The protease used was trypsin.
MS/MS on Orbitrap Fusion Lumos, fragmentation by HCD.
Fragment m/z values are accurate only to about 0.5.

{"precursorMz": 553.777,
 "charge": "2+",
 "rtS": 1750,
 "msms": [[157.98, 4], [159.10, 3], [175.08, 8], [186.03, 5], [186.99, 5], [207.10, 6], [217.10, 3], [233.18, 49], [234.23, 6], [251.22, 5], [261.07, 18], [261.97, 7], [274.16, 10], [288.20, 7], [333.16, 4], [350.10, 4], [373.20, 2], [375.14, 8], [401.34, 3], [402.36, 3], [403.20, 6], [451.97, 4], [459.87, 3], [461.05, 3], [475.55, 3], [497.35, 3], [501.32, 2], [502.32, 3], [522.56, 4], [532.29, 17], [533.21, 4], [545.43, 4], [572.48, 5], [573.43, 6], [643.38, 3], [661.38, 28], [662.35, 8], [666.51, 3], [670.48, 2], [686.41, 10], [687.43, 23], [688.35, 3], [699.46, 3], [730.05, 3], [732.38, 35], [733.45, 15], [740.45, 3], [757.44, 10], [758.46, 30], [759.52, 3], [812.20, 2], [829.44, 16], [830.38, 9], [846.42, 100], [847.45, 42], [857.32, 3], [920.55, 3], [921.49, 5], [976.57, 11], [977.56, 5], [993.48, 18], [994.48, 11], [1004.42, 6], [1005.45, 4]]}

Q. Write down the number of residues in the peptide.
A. Residues: 9.

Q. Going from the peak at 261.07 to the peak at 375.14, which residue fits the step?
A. The spacing of 114.07 matches asparagine (N), whose residue mass is 114.04.

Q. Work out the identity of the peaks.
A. 175.08 y1 | 233.18 a2 | 261.07 b2 | 274.16 y2 | 375.14 b3 | 403.20 y3 | 532.29 y4 | 533.21 y4 isotope | 643.38 y5-H2O | 661.38 y5 | 662.35 y5 isotope | 686.41 b6-H2O | 687.43 b6-NH3 | 688.35 b6-NH3 isotope | 732.38 y6 | 733.45 y6 isotope | 829.44 y7-NH3 | 830.38 y7-NH3 isotope | 846.42 y7 | 847.45 y7 isotope | 993.48 y8 | 994.48 y8 isotope

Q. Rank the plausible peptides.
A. LFNAEEEVR
Assignment confidence: 99%